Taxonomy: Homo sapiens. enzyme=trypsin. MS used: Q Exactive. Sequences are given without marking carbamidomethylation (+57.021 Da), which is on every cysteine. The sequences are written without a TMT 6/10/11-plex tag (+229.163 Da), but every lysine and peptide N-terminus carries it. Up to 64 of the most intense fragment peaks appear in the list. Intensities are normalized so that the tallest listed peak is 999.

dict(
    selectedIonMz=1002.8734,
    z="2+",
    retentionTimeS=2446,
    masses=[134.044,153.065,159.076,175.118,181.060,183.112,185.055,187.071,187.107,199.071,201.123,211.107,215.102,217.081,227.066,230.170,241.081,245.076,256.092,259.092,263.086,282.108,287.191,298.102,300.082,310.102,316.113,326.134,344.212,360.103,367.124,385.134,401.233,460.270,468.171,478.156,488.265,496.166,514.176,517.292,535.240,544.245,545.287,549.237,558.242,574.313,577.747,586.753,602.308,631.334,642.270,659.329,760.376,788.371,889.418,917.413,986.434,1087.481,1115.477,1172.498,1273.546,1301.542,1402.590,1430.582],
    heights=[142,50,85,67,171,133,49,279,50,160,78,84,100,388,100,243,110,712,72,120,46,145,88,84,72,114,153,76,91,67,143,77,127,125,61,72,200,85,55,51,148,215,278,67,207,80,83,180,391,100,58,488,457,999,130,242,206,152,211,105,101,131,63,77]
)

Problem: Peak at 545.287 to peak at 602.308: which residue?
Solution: The gap is 57.021, which matches glycine (G), residue mass 57.021.

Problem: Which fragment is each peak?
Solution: 134.044 (y1), 159.076 (int. GE-CO), 187.071 (int. GE), 187.107 (int. VD-CO), 215.102 (int. VD), 230.170 (intact tag), 241.081 (int. EE-H2O), 245.076 (y2-H2O), 259.092 (int. EE), 263.086 (y2), 287.191 (b1), 298.102 (int. GEE-H2O), 316.113 (int. GEE), 344.212 (b2), 360.103 (y3-H2O), 401.233 (b3), 460.270 (a4), 488.265 (b4), 517.292 (a5), 545.287 (b5), 574.313 (a6), 602.308 (b6), 631.334 (a7), 659.329 (b7), 760.376 (a8), 788.371 (b8), 889.418 (a9), 917.413 (b9), 986.434 (b10-H3PO4), 1115.477 (b11-H3PO4), 1172.498 (b12-H3PO4), 1301.542 (b13-H3PO4), 1430.582 (b14-H3PO4)

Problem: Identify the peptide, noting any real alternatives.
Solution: GGGSGGGEES(+79.97)EGEEVDED
Assignment confidence: high

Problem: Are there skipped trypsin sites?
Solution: No, none.

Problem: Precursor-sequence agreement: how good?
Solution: Expected m/z 1002.8733; deviation +0.1 ppm.

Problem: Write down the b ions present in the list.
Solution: b1, b2, b3, b4, b5, b6, b7, b8 and b9.

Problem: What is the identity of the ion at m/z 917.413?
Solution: Ion: b9. m/z: 917.413. Corresponds to the first 9 residues (GGGSGGGEE), charge 1+.